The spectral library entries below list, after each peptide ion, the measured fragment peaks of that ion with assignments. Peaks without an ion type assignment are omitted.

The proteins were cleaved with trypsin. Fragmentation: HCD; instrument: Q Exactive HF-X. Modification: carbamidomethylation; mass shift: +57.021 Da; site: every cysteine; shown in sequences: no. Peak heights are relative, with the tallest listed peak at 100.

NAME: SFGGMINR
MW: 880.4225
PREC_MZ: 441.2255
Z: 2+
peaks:
104.055 (4) M immonium
120.083 (35) F immonium
175.122 (13) y1
207.116 (100) a2
235.111 (11) b2
246.094 (3) int. GGM
272.139 (3) y2-NH3
289.166 (3) y2
402.251 (7) y3
533.294 (4) y4
590.317 (11) y5
630.315 (3) y6-NH3
647.339 (86) y6
How sure: secure

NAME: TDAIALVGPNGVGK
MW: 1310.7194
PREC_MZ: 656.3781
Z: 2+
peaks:
129.104 (45) y1-H2O
130.088 (20) y1-NH3
147.115 (39) y1
189.090 (15) a2
204.137 (17) y2
217.085 (50) b2
256.169 (12) int. AIA
270.113 (14) b3-H2O
288.123 (98) b3
300.158 (12) int. DAI
371.198 (17) int. DAIA
401.207 (17) b4
454.237 (13) b5-H2O
472.247 (30) b5
571.327 (37) y6
628.351 (100) y7
727.421 (56) y8
741.418 (32) b8
840.508 (31) y9
911.543 (61) y10
How sure: secure

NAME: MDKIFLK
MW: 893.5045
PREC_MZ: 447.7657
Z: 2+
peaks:
104.055 (68) M immonium
120.083 (20) F immonium
129.104 (100) y1-H2O
130.088 (46) y1-NH3
147.115 (83) y1
219.083 (14) a2
247.078 (12) b2
260.201 (23) y2
382.245 (9) y6^2
407.272 (26) y3
488.258 (11) b4
504.287 (8) int. DKIF
520.356 (21) y4
635.327 (12) b5
648.453 (24) y5
763.482 (48) y6
How sure: secure